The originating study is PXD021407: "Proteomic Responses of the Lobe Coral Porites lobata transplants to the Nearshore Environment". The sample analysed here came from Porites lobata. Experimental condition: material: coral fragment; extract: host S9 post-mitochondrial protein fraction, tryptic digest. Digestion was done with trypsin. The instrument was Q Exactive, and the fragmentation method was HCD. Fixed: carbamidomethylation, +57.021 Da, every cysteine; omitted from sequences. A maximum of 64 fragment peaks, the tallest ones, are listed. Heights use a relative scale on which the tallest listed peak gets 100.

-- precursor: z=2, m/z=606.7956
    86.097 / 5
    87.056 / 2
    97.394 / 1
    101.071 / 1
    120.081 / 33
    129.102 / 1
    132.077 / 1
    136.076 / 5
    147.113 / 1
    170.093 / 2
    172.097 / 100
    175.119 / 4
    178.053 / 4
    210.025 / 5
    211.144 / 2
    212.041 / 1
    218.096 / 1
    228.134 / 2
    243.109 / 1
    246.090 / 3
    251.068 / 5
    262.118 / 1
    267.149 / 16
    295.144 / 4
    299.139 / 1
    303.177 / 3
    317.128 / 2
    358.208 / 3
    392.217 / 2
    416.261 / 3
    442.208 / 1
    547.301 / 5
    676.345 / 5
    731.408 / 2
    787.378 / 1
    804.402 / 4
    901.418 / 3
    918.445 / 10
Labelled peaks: 175.119 = y1 +R, 303.177 = y2 +Q, 416.261 = y3 +L, 547.301 = y4 +M, 676.345 = y5 +E, 804.402 = y6 +Q, 918.445 = y7 +N, 295.144 = b2 +FF, 787.378 = y6-NH3, 901.418 = y7-NH3, 267.149 = a2, 86.097 = imm L/I, 87.056 = imm N, 101.071 = imm Q, 120.081 = imm F
Proposed peptide: FFNQEMLQR, probability 99%
Modifications: none
Chemical formula: C54H81N15O15S
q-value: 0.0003
From protein: Xaa-Pro dipeptidase (PLOB_00024203, A0ABN8NSY1)
Residues: 435-443
Species: Porites lobata
Precursor neutral mass: 1211.577 Da